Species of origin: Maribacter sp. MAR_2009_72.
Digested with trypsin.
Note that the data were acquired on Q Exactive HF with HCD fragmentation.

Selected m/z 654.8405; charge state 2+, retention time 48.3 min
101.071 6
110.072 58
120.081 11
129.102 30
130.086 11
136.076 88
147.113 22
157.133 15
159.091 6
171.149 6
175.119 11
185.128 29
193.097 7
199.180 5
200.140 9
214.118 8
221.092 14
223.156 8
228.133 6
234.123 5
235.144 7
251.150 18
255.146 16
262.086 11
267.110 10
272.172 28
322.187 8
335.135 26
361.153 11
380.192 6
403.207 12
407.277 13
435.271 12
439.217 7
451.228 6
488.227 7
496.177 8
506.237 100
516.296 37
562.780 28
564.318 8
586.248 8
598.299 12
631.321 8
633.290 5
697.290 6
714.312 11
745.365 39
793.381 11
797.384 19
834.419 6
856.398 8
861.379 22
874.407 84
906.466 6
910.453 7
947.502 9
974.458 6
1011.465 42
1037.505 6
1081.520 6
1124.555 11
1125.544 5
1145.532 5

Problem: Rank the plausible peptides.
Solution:
#1 LALHENDLMPR (almost certain)

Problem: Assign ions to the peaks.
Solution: y1 175.119; y2 272.172; y3 403.207; y4 516.296; y5 631.321; y6 745.365; y7 874.407; y8 1011.465; y8++ 506.237; y9 1124.555; y9++ 562.780; y10++ 598.299; b2 185.128; b4 435.271; b5 564.318; b7 793.381; b8 906.466; b9 1037.505; y2-NH3 255.146; y7-H2O 856.398; a2 157.133; a4 407.277; internal LH-CO 223.156; internal LH 251.150; internal HE 267.110; internal ALH 322.187; internal LHE 380.192; internal ALHE 451.228; internal HEND 496.177; H immonium 110.072